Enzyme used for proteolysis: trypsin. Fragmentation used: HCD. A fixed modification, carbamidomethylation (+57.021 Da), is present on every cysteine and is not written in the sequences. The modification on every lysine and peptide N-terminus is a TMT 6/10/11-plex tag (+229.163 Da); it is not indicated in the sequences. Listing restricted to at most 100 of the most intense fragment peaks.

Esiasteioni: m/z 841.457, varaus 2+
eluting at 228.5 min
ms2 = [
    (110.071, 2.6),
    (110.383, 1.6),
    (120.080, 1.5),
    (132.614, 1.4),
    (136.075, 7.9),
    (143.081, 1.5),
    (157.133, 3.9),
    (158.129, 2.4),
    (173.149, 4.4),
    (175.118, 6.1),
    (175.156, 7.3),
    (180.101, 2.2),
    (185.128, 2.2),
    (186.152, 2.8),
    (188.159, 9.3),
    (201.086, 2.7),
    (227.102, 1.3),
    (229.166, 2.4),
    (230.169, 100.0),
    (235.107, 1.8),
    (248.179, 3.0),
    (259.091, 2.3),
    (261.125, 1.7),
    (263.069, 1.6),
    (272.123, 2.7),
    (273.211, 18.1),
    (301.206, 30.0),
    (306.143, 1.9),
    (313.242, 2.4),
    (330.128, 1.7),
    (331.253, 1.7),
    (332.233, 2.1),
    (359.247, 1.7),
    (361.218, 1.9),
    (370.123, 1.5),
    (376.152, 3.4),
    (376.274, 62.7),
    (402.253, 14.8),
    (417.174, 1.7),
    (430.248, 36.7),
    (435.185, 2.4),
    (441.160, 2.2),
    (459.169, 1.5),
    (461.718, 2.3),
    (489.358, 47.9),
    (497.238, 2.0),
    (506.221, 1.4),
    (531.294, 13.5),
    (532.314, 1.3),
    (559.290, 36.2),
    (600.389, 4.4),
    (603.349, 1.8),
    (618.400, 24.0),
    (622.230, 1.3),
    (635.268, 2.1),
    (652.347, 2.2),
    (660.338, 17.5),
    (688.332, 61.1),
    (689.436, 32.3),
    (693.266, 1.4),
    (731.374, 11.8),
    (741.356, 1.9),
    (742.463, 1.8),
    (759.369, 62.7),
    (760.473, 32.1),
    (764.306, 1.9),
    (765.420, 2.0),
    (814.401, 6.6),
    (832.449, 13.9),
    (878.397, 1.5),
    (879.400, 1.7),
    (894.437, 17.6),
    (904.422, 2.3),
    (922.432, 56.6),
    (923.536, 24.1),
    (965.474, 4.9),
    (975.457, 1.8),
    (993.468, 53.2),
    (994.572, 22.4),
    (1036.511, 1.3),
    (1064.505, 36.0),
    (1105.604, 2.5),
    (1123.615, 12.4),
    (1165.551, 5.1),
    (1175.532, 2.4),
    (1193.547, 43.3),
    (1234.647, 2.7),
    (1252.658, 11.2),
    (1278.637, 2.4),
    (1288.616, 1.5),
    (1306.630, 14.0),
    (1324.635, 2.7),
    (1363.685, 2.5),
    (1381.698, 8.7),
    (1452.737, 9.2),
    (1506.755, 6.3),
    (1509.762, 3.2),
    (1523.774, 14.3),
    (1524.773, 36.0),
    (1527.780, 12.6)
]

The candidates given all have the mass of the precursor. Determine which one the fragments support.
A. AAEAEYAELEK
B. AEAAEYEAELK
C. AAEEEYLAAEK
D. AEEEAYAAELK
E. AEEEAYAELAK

D
Matched b and y ions: 6 for A, 12 for B, 8 for C, 20 for D and 16 for E.

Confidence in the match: 99%
Fragment annotation: {"136.08": "immonium Y", "143.08": "internal-AA", "201.09": "internal-EA", "230.17": "intact tag", "235.11": "internal-AY", "259.09": "internal-EE", "272.12": "internal-AAE", "273.21": "a1", "301.21": "b1", "306.14": "internal-AYA", "330.13": "internal-EEA", "359.25": "y1-NH3", "376.27": "y1", "402.25": "a2", "430.25": "b2", "435.19": "internal-EAYA", "459.17": "internal-EEEA", "489.36": "y2", "531.29": "a3", "559.29": "b3", "600.39": "y3-H2O", "618.40": "y3", "660.34": "a4", "688.33": "b4", "689.44": "y4", "731.37": "a5", "741.36": "b5-H2O", "742.46": "y5-H2O", "759.37": "b5", "760.47": "y5", "832.45": "p-H2O 2+", "894.44": "a6", "904.42": "b6-H2O", "922.43": "b6", "923.54": "y6", "965.47": "a7", "975.46": "b7-H2O", "993.47": "b7", "994.57": "y7", "1036.51": "a8", "1064.51": "b8", "1105.60": "y8-H2O", "1123.62": "y8", "1165.55": "a9", "1175.53": "b9-H2O", "1193.55": "b9", "1234.65": "y9-H2O", "1252.66": "y9", "1278.64": "a10", "1288.62": "b10-H2O", "1306.63": "b10", "1363.69": "y10-H2O", "1381.70": "y10"}